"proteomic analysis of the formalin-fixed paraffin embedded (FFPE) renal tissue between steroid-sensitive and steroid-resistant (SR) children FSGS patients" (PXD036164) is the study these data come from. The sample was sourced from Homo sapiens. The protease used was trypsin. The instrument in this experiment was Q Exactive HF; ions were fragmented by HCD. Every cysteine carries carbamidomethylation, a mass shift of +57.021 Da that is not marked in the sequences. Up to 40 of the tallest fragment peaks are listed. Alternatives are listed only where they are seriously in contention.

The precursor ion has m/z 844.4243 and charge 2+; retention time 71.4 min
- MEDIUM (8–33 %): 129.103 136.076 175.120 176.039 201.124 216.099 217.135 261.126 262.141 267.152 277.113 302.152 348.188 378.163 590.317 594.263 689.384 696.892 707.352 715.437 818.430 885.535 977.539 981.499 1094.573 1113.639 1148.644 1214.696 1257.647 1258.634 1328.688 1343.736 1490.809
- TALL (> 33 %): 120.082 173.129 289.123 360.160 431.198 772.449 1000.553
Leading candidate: (+27.99)-M(+15.99)LAAYLYEVSQLKD, 90%
PTMs: formylation on the N-terminus and oxidation on M1
Error: +9.8 ppm
Matched intensity: 51%
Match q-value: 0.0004
Protein match: Cytosolic non-specific dipeptidase (CNDP2, Q96KP4)
Taxon: Homo sapiens
Stretches of unproven order: S10-L12, K13-D14
Peaks accounted for:
m/z 136.08: imm. Y
m/z 176.04: b1+
m/z 216.10: int. SQ
m/z 261.13: a2+
m/z 262.14: y2+
m/z 289.12: b2+
m/z 360.16: b3+
m/z 431.20: b4+
m/z 590.32: y5+
m/z 594.26: b5+
m/z 689.38: y6+
m/z 707.35: b6+
m/z 818.43: y7+
m/z 981.50: y8+
m/z 1094.57: y9+
m/z 1257.65: y10+
m/z 1328.69: y11+